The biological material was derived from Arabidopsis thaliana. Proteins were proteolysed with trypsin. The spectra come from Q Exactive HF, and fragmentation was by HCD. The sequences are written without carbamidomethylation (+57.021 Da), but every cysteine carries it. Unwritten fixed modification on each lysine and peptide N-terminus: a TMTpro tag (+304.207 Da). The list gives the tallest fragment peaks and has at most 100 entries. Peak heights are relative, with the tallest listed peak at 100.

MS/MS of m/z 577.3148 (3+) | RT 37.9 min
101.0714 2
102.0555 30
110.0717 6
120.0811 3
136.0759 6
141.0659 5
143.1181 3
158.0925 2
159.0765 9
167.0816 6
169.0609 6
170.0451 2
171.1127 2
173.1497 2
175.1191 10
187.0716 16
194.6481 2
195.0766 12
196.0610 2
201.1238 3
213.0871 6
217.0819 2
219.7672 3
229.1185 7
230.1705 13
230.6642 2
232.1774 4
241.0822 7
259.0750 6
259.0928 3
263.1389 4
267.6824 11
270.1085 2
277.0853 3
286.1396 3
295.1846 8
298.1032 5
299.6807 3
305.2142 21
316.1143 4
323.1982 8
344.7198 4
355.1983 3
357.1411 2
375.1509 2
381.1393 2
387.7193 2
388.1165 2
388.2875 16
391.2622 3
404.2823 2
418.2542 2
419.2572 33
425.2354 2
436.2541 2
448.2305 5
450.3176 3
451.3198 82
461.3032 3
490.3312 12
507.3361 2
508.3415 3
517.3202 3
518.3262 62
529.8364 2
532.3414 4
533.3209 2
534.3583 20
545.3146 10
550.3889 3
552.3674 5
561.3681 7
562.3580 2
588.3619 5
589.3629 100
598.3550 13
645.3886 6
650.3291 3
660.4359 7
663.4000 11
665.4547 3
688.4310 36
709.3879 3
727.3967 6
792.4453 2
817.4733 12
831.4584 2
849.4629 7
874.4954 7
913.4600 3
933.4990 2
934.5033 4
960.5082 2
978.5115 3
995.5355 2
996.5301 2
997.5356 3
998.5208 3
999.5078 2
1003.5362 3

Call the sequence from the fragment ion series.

The neutral mass calculated from the precursor m/z 577.3148 and charge 3+ is 1728.923 Da.

y series, C-terminal residue first, counted from water plus a proton (19.018):
y1 451.3198: +432.3020 = K(+304.21)
y2 598.3550: +147.0352 = M(+15.99)
y3 727.3967: +129.0417 = E
y? 913.4600: +186.0633 = a gap, perhaps W, or A + D, or E + G
From the end of the y ladder to the whole peptide (MH+): 816.47 = residues left unassigned

Here is the b series, read from the N-terminus and starting from a proton (1.007):
b1 419.2572: +418.2499 = N with the terminal +304.21
b2 518.3262: +99.0690 = V
b3 589.3629: +71.0367 = A
b4 688.4310: +99.0681 = V
b5 817.4733: +129.0423 = E
b6 874.4954: +57.0221 = G
b7 1003.5362: +129.0408 = E
MH+ - H2O - last b ion: 708.38 = residues left unassigned

The spectrum is assigned to NVAVEGEEM(+15.99)K, calculated mass 1728.921 Da.

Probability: 99%
Interpreted peaks:
ion	m/z
y1	451.32
y2	598.36
y2²⁺	299.68
y3	727.40
y5	913.46
b1	419.26
b2	518.33
b3	589.36
b4	688.43
b5	817.47
b6	874.50
b7	1003.54
y2-CH4SO	534.36
y2-CH4SO²⁺	267.68
y3-CH4SO	663.40
y3-H2O	709.39
y3-H2O²⁺	355.20
y4-CH4SO	792.45
y5-CH4SO	849.46
y5-H2O²⁺	448.23
y6-CH4SO	978.51
a1	391.26
a2	490.33
a3	561.37
a4	660.44
internal VA-CO	143.12
internal EG-CO	159.08
internal EG-H2O	169.06
internal VA	171.11
internal EG	187.07
internal VE-CO	201.12
internal VE	229.12
internal EE-H2O	241.08
internal EM(+15.99)-H2O	259.08
internal EE	259.09
internal EM(+15.99)	277.09
internal VEG	286.14
internal EGE-H2O	298.10
internal EGE	316.11
immonium E	102.06
cleaved tag	305.21